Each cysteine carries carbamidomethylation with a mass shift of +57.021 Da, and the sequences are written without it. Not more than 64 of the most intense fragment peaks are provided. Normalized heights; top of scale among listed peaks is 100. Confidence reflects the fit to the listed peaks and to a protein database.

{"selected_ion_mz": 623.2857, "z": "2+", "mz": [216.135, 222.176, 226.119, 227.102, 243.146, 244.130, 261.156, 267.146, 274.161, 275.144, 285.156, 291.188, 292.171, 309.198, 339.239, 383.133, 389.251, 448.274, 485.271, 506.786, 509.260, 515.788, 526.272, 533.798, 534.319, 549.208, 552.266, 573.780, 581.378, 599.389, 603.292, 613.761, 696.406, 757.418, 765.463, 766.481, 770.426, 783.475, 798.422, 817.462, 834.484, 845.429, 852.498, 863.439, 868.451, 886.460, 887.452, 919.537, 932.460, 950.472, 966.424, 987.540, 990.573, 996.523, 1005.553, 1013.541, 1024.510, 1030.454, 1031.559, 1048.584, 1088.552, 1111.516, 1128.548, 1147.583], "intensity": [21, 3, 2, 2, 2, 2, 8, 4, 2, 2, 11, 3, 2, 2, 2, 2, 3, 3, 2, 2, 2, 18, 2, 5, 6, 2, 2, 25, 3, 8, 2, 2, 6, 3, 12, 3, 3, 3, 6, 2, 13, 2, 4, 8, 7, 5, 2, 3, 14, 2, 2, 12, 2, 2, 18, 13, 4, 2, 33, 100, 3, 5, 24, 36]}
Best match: SKS[+79.9663]PS[+79.9663]PLKNK
Posterior probability: 0.65
Not ruled out: S[+79.9663]KSPS[+79.9663]PLKNK, probability 0.30
Localization is not certain.
Protein: Pre-mRNA cleavage complex 2 protein Pcf11 (PCF11, O94913); Protein's organism: Homo sapiens; Observed mass: 1244.557 Da
Fragment matches under the best match: 216.14 -> b2, 932.46 -> y8-98, 765.46 -> y7-98, 285.16 -> b3-98, 863.44 -> y7, 599.39 -> y5, 261.16 -> y2, 389.25 -> y3, 383.13 -> b3, 845.43 -> y7-18, 549.21 -> b5-98, 244.13 -> y2-17, 243.15 -> y2-18

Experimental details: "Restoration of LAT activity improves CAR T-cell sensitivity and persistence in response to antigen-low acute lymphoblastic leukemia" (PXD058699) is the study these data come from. The sample was taken from Homo sapiens. Proteins were digested with trypsin. Instrument = Q Exactive HF-X. Fragment peaks have been charge-reduced to 1+ wherever their charge could be determined.